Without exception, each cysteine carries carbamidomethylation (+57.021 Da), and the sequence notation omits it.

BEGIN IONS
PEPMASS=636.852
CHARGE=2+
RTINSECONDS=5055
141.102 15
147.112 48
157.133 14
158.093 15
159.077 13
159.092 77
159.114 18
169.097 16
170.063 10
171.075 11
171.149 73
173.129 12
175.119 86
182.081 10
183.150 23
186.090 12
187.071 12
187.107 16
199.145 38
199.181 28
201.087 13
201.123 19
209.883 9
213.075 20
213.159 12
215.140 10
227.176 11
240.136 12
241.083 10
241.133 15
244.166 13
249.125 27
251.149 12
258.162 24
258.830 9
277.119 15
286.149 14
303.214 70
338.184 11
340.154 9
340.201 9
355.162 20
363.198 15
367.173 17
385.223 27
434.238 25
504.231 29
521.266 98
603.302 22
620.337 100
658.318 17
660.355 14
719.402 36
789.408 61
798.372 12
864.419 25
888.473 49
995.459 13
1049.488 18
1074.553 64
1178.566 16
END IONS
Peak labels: 175.119 -> y1 +R | 303.214 -> y2 +K | 789.408 -> y6 | 888.473 -> y7 +V | 1074.553 -> y8 +W | 199.145 -> b2 +VV | 385.223 -> b3 +W | 158.093 -> y1-NH3 | 171.149 -> a2 | 159.092 -> W immonium
Matches:
1. VVWVEELDKR: uncertain
2. VVWVEEIDKR: uncertain
Mass alone cannot separate the I and L versions.
Precursor neutral mass: 1271.689 Da

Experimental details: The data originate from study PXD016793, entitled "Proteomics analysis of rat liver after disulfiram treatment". This sample is of Rattus norvegicus origin. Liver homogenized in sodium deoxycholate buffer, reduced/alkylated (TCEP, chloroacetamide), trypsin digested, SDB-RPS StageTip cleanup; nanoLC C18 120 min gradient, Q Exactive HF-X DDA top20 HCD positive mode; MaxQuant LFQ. Sample conditions: strain: Sprague-Dawley; material: liver; treatment: disulfiram; dose: 100 mg/kg body weight; medium: standard diet; time: 12 weeks. The sample was digested using trypsin. The technique used to fragment the peptides was HCD.